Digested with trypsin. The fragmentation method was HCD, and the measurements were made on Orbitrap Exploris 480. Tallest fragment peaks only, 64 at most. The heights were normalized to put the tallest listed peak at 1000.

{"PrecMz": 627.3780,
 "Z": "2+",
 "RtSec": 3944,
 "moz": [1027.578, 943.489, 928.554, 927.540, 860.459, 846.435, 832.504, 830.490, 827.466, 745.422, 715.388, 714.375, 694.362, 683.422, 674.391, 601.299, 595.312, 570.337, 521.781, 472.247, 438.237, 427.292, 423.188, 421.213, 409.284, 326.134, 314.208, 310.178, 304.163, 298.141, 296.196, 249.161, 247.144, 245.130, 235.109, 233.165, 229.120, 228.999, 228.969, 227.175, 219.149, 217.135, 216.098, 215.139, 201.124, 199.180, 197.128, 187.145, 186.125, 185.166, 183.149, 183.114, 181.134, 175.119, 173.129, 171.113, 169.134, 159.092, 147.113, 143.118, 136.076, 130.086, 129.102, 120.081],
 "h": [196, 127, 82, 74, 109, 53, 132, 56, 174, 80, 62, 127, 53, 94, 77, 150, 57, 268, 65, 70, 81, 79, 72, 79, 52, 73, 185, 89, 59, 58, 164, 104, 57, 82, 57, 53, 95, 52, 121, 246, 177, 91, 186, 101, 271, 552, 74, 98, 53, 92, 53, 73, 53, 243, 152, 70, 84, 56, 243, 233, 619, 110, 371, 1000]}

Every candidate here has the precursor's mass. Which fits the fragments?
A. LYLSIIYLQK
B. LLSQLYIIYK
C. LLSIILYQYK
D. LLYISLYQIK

LLSIILYQYK (C). Tally of matched b and y ions: 1 for A, 5 for B, 10 for C and 3 for D.

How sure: almost certain
Ions assigned: 147.113: y1, 310.178: y2, 438.237: y3, 601.299: y4, 714.375: y5, 827.466: y6, 1027.578: y8, 227.175: b2, 314.208: b3, 427.292: b4, 129.102: y1-H2O, 130.086: y1-NH3, 421.213: y3-NH3, 296.196: b3-H2O, 409.284: b4-H2O, 199.180: a2, 136.076: imm(Y)